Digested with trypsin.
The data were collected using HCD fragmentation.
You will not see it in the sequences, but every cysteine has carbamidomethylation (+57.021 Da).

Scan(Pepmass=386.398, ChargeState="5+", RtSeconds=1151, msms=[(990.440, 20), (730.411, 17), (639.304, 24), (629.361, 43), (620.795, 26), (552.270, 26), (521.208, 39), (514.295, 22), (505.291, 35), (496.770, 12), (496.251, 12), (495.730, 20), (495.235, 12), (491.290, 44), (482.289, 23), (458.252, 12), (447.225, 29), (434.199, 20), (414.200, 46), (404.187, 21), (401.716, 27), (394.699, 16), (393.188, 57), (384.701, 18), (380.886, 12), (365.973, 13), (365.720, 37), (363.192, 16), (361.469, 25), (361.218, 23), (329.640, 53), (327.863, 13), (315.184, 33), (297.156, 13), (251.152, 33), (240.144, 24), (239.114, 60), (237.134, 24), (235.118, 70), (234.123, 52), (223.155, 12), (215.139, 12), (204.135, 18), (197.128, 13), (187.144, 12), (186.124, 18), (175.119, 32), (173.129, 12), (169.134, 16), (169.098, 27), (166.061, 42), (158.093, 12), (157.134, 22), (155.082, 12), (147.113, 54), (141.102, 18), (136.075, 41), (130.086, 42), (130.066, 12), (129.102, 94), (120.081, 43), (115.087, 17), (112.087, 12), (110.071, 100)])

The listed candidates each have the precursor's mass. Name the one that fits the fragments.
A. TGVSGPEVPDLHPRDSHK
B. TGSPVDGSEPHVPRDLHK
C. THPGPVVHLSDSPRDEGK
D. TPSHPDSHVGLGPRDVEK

Option C.

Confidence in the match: almost certain
Marked peaks: immonium H at 110.07, y1-H2O at 129.10, b2 at 239.11, b4 at 393.19, y1 at 147.11, y11+++ at 414.20, y1-NH3 at 130.09, y12+++ at 447.23, y10++ at 552.27, y11++ at 620.80, y9++ at 495.73, y9 at 990.44, y2 at 204.14, y2-H2O at 186.12, y7++ at 394.70, immonium R-NH3 at 112.09